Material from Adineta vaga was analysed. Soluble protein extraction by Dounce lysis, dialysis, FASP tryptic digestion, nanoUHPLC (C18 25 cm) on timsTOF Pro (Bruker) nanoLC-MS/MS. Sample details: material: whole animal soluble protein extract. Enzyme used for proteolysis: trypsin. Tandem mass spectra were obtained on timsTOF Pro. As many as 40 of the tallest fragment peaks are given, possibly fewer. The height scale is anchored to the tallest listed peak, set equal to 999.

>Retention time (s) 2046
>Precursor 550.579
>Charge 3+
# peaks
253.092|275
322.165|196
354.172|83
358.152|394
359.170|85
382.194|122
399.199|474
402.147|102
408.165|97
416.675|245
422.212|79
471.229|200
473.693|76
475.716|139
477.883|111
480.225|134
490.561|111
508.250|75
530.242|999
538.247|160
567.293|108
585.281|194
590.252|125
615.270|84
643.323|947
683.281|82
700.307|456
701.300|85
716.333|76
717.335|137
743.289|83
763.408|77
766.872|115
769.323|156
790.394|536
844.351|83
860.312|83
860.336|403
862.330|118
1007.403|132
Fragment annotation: none made
Ranking: none found
Observed mass: 1648.715 Da